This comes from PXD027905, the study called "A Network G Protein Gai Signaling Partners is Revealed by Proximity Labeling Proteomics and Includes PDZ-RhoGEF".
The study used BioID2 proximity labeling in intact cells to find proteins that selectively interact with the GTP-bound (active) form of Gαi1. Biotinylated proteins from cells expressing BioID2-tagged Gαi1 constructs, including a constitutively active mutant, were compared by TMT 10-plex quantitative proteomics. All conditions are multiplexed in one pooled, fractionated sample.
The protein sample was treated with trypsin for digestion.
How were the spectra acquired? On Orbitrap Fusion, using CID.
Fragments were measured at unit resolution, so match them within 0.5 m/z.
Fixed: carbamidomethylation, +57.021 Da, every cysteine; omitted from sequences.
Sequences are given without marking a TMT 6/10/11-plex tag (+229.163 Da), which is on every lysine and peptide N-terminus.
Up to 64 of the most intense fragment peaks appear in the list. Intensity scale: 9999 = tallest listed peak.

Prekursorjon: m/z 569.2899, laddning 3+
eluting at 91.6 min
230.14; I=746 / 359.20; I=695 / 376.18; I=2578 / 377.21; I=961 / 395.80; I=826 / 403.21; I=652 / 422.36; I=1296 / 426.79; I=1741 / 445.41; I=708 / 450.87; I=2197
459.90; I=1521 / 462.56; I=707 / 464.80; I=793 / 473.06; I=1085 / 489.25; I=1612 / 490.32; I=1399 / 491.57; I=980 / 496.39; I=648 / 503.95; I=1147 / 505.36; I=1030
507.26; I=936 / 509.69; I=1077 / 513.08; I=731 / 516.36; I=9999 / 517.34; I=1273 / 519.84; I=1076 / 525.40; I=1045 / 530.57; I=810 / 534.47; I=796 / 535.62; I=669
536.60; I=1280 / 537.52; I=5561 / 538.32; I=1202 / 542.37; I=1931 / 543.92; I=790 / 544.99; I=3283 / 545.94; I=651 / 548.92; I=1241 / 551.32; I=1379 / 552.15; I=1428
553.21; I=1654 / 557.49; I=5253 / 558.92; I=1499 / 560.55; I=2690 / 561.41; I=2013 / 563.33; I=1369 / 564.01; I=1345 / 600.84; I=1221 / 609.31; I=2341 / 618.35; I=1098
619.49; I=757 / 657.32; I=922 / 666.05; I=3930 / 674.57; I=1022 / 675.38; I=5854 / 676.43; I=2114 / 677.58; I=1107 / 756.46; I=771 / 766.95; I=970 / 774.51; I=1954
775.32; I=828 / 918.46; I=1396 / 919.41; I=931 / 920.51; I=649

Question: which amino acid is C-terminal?
Arginine, written R.

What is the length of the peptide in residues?
Its length is 15 residues.

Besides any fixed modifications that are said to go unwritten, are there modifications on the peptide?
No reportable modification.

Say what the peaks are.
y3 +NSR at 376.18, y4 +L at 489.25, y5 +E at 618.35, y6 +G at 675.38, y14++ at 674.57, b6 at 774.51, b8 +SG at 918.46, b8++ at 459.90, b9++ +L at 516.36, b10++ +G at 544.99, b11++ +E at 609.31, b12++ +L at 666.05, b6-H2O at 756.46, b7-H2O++ at 422.36, b8-H2O++ at 450.87, b9-H2O++ at 507.26, prec-H2O+++ at 563.33, y6 13C at 676.43, b6 13C at 775.32, b8 13C at 919.41

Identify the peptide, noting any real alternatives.
EDAAGTSGLGELNSR
Estimated probability: 99%

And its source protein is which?
G patch domain-containing protein 4 (GPATCH4, Q5T3I0), residues 266 to 280.

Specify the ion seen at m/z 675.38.
Ion y6 is the peak at m/z 675.38: the last 6 residues (GELNSR), charge 1+.

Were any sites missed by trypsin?
No.

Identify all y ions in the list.
y3, y4, y5, y6 and y14.